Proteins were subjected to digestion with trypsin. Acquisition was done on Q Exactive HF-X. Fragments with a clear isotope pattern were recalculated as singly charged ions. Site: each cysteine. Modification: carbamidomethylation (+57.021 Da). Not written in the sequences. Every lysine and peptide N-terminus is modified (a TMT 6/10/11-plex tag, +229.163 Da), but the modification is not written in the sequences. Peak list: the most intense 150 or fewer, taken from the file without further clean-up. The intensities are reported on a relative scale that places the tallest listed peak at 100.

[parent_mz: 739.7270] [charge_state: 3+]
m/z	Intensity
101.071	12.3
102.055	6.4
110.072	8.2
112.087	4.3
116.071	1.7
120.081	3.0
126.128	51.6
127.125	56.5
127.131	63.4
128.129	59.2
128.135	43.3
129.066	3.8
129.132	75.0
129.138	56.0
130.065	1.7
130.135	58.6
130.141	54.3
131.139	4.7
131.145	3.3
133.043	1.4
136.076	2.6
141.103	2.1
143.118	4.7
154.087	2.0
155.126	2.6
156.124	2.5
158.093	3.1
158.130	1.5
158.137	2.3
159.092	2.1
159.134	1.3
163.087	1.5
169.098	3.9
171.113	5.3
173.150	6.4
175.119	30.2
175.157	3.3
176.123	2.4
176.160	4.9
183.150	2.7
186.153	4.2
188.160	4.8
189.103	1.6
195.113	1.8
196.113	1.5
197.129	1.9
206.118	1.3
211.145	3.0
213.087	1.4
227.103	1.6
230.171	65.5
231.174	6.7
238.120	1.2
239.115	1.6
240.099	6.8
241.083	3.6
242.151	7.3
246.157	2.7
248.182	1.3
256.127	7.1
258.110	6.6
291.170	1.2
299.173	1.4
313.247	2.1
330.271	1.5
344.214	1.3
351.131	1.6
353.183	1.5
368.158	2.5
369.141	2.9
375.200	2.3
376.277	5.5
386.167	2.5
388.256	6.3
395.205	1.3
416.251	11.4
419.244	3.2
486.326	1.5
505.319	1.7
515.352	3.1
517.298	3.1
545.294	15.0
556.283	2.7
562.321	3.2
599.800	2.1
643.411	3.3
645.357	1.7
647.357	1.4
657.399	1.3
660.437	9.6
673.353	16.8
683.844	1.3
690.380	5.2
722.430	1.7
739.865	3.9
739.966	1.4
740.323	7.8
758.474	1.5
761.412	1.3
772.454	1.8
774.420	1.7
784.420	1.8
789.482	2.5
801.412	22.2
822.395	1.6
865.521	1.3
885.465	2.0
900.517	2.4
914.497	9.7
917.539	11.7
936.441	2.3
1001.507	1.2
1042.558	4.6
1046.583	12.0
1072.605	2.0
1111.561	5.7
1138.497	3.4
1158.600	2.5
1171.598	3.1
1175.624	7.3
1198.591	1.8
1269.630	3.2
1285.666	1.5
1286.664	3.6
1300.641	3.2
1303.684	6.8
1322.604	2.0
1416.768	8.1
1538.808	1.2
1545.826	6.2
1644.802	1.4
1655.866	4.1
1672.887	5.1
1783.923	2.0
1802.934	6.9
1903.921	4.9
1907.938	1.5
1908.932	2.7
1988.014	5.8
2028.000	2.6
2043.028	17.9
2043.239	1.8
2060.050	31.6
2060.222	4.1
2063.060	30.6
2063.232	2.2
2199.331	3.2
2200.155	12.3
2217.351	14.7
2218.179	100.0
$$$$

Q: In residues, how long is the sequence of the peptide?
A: It contains 13 residues.

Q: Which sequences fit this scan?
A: WEQQLQEEQEQKR
Confidence: 0.99

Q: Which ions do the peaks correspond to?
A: 129.132 (tag reporter), 230.171 (whole tag), 127.131 (tag reporter), 128.129 (tag reporter), 130.135 (tag reporter), 127.125 (tag reporter), 129.138 (tag reporter), 130.141 (tag reporter), 126.128 (tag reporter), 128.135 (tag reporter), 175.119 (y1), 801.412 (b4), 673.353 (b3), 545.294 (b2), 101.071 (immonium Q), 1046.583 (y6), 917.539 (y5), 416.251 (b1), 914.497 (b5), 660.437 (y3), 1416.768 (y9), 1175.624 (y7), 1303.684 (y8), 231.174 (whole tag+i), 102.055 (immonium E), 388.256 (a1), 1672.887 (y11), 131.139 (tag reporter), 1042.558 (b6), 112.087 (immonium R-17), 1655.866 (y11-17), 1286.664 (y8-17), 131.145 (tag reporter), 643.411 (y3-17), 1300.641 (b8), 158.093 (y1-17), 1171.598 (b7), 515.352 (y2-17), 517.298 (a2), 1158.600 (y7-17), 368.158 (int. EQQ-18), 789.482 (y4), 386.167 (int. EQQ), 176.123 (y1+i), 900.517 (y5-17), 159.092 (immonium W), 1783.923 (y12-18), 772.454 (y4-17), 645.357 (a3), 1285.666 (y8-18)

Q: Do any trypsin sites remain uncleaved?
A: Cleavage was missed after K12, for a total of 1.